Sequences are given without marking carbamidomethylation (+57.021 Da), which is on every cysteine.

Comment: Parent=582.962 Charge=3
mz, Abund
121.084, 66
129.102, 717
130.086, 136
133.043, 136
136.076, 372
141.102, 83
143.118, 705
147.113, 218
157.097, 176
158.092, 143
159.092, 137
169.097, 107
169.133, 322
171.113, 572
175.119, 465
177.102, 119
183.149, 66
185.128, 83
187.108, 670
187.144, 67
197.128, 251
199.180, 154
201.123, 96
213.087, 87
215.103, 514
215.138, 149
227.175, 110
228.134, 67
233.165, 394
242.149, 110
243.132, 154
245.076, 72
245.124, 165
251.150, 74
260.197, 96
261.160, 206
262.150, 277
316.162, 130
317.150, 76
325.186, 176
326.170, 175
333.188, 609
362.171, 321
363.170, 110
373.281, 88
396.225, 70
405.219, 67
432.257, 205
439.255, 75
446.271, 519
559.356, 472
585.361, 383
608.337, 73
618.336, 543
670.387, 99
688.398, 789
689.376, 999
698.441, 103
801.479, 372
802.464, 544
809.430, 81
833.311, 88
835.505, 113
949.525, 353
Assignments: a2 = 129.102; immonium C(cam) = 133.043; b2 = 157.097; y1-NH3 = 158.092; y1 = 175.119; y2-NH3 = 245.124; y2 = 262.150; y3-NH3 = 316.162; y3 = 333.188; y4 = 446.271; y5 = 559.356; y6-H2O = 670.387; y6 = 688.398; y7 = 801.479; b8 = 833.311
Putative IDs:
* GVGTDENCLIEILASR (99%)
Share of listed intensity explained: 32%
Backbone bonds with an ion: 9 of 15
Precursor neutral mass: 1745.864 Da
Order not shown by the fragments: G1-V2, G3-C8
Probably mixed in: GLAPVQAYLHIPDIIK (3+), giving y1 = 147.113; b2 = 171.113; b3 = 242.149; y2 = 260.197; y3 = 373.281; y5 = 585.361; y6 = 698.441; y7 = 835.505

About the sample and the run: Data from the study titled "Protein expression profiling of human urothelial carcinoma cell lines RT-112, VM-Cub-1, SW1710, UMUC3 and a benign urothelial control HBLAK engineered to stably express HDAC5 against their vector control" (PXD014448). Species of origin: Homo sapiens. Sample details: strain: RT-112; material: cultured cells; genotype: empty vector control; health: urothelial carcinoma; medium: DMEM GlutaMAX with 10% fetal calf serum. The enzyme used for digestion was trypsin. The peptide ions were fragmented by HCD; the mass spectrometer was Q Exactive.